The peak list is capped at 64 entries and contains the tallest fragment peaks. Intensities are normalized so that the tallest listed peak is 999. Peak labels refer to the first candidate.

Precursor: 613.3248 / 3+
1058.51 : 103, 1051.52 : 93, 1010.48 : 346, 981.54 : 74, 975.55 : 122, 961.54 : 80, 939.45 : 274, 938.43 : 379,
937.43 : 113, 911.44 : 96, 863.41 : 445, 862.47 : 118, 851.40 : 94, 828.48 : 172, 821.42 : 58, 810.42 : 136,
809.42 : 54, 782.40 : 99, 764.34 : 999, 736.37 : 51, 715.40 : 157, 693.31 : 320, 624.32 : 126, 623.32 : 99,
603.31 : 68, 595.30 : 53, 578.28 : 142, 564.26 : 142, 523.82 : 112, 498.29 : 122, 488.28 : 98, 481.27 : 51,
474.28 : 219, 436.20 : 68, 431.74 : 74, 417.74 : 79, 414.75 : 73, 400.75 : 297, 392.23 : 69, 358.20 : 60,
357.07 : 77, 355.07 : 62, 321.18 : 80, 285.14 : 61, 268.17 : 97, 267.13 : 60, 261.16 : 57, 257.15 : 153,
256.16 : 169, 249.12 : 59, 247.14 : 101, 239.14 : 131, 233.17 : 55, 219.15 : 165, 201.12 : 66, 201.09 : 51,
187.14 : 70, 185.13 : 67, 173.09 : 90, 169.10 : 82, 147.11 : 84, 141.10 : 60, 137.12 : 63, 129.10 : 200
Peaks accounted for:
147.11,y1+
321.18,y3+
436.20,y4+
564.26,y5+
693.31,y6+
764.34,y7+
863.41,y8+
1010.48,y9+
173.09,b3++
715.40,b6+
358.20,b6++
828.48,b7+
414.75,b7++
975.55,b8+
488.28,b8++
129.10,y1-H2O+
Leading candidate: KTDKEIIFVAEQDSSK
Estimated probability: 99%
Mods: none; Calculated monoisotopic mass: 1836.9469 Da; Bond coverage: 10 of 15; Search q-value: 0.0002; Observed mass: 1836.953 Da

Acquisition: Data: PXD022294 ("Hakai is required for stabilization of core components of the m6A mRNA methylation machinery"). This one is from Drosophila melanogaster. The sample: strain: S2R+; material: cells; silac mix: Hakai knockdown (heavy) vs lacZ control knockdown (light), forward. Cleaved with trypsin. The instrument was Q Exactive Plus, and the fragmentation method was HCD.